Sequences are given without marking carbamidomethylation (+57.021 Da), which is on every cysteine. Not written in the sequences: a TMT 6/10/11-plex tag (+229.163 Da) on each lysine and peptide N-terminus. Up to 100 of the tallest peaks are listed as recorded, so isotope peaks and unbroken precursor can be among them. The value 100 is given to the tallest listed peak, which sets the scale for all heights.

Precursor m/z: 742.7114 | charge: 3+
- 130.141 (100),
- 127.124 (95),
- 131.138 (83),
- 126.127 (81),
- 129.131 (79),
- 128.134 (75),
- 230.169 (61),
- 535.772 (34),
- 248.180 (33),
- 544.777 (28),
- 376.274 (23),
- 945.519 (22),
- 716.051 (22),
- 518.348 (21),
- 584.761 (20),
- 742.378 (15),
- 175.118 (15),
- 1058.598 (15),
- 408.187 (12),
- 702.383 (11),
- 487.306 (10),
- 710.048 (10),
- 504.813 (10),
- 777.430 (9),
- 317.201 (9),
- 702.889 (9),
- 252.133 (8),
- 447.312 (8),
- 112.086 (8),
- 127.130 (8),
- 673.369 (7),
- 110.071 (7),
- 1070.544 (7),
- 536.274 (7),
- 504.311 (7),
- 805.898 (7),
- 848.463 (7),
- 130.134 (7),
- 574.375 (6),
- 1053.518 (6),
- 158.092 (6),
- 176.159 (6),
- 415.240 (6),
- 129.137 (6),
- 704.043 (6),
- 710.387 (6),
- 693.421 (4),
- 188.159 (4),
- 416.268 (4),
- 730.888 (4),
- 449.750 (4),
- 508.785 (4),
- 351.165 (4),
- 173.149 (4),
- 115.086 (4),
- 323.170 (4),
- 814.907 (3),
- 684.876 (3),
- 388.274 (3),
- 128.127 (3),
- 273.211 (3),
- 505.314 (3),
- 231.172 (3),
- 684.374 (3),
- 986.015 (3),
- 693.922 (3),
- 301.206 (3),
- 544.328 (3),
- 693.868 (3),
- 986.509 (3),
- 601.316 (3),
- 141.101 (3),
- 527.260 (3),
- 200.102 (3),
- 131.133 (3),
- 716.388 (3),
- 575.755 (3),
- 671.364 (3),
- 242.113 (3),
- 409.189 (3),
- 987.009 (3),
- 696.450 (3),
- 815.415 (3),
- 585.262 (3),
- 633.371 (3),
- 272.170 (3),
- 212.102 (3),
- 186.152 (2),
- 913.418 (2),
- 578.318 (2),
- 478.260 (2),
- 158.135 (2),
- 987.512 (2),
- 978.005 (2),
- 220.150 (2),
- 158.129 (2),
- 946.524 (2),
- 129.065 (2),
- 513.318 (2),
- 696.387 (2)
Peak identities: 112.09 is Imm-R-NH3 | 126.13 is reporter | 127.12 is reporter | 127.13 is reporter | 128.13 is reporter | 128.13 is reporter | 129.13 is reporter | 129.14 is reporter | 130.13 is reporter | 130.14 is reporter | 131.13 is reporter | 131.14 is reporter | 230.17 is tag ion | 231.17 is tag ion 13C | 317.20 is b(1) | 376.27 is y(1) | 388.27 is a(2) | 415.24 is b(6)^2 | 416.27 is b(2) | 447.31 is y(2) | 449.75 is b(7)-H3PO4^2 | 478.26 is b(8)-H3PO4^2 | 487.31 is b(3) | 518.35 is y(3) | 535.77 is b(9)-H3PO4^2 | 536.27 is b(9)-H3PO4^2 13C | 544.33 is b(4) | 575.76 is b(9)-H2O^2 | 578.32 is y(10)-H2O^2 | 584.76 is b(9)^2 | 585.26 is b(9)^2 13C | 633.37 is y(4) | 673.37 is b(5) | 710.05 is precursor-H3PO4^3 | 710.39 is precursor-H3PO4^3 13C | 777.43 is y(6) | 805.90 is b(15)-H3PO4^2 | 848.46 is y(7) | 945.52 is y(8) | 946.52 is y(8) 13C | 1058.60 is y(9) | 1070.54 is b(9)-H3PO4
Candidates, best first:
  SVAGERS(ph)GDLPAGSDAAK (confidence 0.99)
Precursor mass error: +1.3 ppm; Bond coverage: 14 of 17; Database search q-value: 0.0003; Source protein: Uncharacterized protein (CHLRE_12g502150v5, A0A2K3D375); Location: 483-500; Species: Chlamydomonas reinhardtii; Neutral mass: 2225.112 Da

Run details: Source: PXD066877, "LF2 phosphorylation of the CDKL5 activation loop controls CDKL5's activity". The analysed material came from Chlamydomonas reinhardtii. The sample: method: TMT 6-plex, Q Exactive Plus. The proteins underwent trypsin digestion. Fragmented by HCD.